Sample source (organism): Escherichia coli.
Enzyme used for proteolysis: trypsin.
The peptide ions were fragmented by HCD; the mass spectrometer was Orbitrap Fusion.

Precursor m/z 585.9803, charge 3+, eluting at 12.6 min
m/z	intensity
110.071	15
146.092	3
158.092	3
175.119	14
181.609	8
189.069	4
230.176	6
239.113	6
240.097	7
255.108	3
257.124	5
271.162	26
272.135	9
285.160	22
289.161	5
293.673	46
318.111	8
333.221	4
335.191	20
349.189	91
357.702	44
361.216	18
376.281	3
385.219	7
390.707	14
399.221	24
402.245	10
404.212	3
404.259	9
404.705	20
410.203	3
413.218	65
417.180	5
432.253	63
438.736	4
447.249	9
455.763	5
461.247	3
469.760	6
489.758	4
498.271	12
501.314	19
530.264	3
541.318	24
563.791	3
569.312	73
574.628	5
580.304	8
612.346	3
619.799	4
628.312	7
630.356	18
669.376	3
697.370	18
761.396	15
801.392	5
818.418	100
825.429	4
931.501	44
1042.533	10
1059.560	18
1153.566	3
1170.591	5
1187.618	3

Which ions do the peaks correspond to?
175.119: y1
289.161: y2
402.245: y3
501.314: y4
630.356: y5
761.396: y6
818.418: y7
931.501: y8
1059.560: y9
1187.618: y10
361.216: b1
432.253: b2
569.312: b3
285.160: b3++
697.370: b4
349.189: b4++
825.429: b5
413.218: b5++
469.760: b6++
498.271: b7++
563.791: b8++
628.312: b9++
158.092: y1-NH3
272.135: y2-NH3
385.219: y3-NH3
612.346: y5-H2O
801.392: y7-NH3
1042.533: y9-NH3
1170.591: y10-NH3
404.212: b5-H2O++
404.705: b5-NH3++
461.247: b6-NH3++
489.758: b7-NH3++
619.799: b9-NH3++
333.221: a1
404.259: a2
541.318: a3
669.376: a4
580.304: parent-NH3+++
189.069: internal GM
257.124: internal QQ
318.111: internal GME
417.180: internal GMEV
110.071: imm(H)

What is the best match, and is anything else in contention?
[TMT6plex]-MAHQQIGMEVLNR
Match probability: 0.99

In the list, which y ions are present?
y1, y2, y3, y4, y5, y6, y7, y8, y9 and y10.